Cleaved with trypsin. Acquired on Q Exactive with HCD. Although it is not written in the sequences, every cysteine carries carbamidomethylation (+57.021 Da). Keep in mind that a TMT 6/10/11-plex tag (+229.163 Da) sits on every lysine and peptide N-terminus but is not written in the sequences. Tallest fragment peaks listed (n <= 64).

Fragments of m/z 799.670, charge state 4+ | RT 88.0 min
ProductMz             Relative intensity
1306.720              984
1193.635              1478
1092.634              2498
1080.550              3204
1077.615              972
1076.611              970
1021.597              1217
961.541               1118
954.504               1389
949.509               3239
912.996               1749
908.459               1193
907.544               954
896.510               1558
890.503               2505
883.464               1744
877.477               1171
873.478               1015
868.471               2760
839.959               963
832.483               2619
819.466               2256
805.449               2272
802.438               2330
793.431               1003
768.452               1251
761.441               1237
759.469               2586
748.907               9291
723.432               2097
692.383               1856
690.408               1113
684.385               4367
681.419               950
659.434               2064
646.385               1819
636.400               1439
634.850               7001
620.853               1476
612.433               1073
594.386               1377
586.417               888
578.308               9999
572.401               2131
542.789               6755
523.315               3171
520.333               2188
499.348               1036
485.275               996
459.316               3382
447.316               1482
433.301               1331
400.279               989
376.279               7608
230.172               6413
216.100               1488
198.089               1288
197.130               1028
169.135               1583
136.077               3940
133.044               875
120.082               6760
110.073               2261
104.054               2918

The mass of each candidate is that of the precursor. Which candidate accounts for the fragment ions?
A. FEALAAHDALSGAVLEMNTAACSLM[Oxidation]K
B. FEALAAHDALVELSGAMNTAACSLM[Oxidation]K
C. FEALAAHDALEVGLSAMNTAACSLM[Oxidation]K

(B)

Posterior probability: 0.90
Peak assignments: 376.28 -> y1, 523.32 -> y2, 636.40 -> y3, 723.43 -> y4, 883.46 -> y5, 954.50 -> y6, 690.41 -> b4, 761.44 -> b5, 832.48 -> b6, 485.28 -> b7++, 542.79 -> b8++, 578.31 -> b9++, 634.85 -> b10++, 684.39 -> b11++, 748.91 -> b12++, 805.45 -> b13++, 877.48 -> b15++, 913.00 -> b16++, 459.32 -> y2-CH4SO, 572.40 -> y3-CH4SO, 659.43 -> y4-CH4SO, 819.47 -> y5-CH4SO, 890.50 -> y6-CH4SO, 961.54 -> y7-CH4SO, 839.96 -> b14-H2O++, 868.47 -> b15-H2O++, 198.09 -> internal-NT-H2O, 216.10 -> internal-NT, 104.05 -> Imm-M, 110.07 -> Imm-H, 120.08 -> Imm-F, 133.04 -> Imm-C(cam), 230.17 -> tag ion